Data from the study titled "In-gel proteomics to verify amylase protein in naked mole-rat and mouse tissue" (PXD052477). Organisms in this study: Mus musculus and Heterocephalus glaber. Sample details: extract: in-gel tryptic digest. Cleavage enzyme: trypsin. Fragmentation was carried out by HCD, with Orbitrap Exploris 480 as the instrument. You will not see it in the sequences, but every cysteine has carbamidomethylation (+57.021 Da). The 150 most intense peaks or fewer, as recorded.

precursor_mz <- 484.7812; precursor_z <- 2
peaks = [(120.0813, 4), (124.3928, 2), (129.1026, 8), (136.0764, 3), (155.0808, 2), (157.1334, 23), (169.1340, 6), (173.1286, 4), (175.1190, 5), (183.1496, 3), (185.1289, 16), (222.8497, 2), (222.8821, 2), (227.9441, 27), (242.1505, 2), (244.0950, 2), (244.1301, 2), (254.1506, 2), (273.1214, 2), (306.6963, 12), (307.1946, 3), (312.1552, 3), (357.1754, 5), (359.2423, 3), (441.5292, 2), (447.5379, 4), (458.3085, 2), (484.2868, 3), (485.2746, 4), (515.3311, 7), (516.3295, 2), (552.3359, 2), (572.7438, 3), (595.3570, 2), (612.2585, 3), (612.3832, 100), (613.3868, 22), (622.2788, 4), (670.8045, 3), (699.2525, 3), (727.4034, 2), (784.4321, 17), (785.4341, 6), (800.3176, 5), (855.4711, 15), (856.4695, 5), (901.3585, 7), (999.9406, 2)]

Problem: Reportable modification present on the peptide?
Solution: Negative.

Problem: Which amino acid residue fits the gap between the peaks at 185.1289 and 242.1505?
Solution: It works out to 57.0216, which fits glycine (G) (residue mass 57.0215).

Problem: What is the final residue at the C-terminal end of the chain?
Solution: That is arginine (R).

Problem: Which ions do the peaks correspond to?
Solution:
  175.1190 y1
  359.2423 y3
  458.3085 y4
  515.3311 y5
  612.3832 y6
  306.6963 y6^2
  727.4034 y7
  784.4321 y8
  855.4711 y9
  185.1289 b2
  242.1505 b3
  357.1754 b4
  595.3570 y6-NH3
  157.1334 a2
  155.0808 int(PG)
  244.0950 int(AGD)
  254.1506 int(PGV)
  307.1946 y6^2 iso1
  516.3295 y5 iso1
  613.3868 y6 iso1
  785.4341 y8 iso1
  856.4695 y9 iso1

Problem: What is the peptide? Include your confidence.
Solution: LAGDPGVALR
Match probability: 0.99

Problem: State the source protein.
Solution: Chronophin (Pdxp, A0AAX6P8E6, Heterocephalus glaber), residues 129 to 138 (other genes whose proteins hold it: 1).

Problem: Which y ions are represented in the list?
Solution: y1, y3, y4, y5, y6, y7, y8 and y9.